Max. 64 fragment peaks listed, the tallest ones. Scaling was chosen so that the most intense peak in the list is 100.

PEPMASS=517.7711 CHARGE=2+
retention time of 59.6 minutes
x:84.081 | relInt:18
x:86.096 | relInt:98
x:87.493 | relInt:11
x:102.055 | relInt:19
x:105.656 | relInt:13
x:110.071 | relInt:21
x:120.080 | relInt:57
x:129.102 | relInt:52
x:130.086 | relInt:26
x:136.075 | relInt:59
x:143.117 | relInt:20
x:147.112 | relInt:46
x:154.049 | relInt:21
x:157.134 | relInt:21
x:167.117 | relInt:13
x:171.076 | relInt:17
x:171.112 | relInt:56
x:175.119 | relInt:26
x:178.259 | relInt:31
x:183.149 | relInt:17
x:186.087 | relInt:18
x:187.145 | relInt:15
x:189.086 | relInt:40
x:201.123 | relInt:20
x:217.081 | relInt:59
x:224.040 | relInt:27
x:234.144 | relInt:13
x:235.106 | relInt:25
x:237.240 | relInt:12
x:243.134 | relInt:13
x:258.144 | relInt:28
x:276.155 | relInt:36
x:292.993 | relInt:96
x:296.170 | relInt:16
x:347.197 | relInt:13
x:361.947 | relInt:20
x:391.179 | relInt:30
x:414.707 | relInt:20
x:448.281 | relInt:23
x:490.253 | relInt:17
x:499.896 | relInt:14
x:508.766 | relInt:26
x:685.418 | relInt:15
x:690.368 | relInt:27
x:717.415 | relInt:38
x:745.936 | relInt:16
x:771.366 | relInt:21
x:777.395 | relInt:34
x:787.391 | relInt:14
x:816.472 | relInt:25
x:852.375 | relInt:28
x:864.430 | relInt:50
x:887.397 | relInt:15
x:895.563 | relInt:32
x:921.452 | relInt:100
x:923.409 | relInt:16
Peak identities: imm K-NH3 (84.081); imm L/I (86.096); imm E (102.055); y_1-H2O (129.102); y_1-NH3 (130.086); a_2 (143.117); y_1 (147.112); b_2 (171.112); b_3 (258.144); y_2 (276.155); y_3 (391.179); y_4 (490.253); prec-H2O++ (508.766); y_6 (690.368); y_7 (777.395); y_8 (864.430); y_9 (921.452)
First choice: LGSSSLVDEK - secure, 99%
Modifications: none
Molecular formula: C43H75N11O18
Precursor error: -1.5 ppm
Bonds covered: 8 of 9

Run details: Sample conditions: organism: Saccharomyces cerevisiae. Digestion enzyme: trypsin. The experiment used HCD for fragmentation.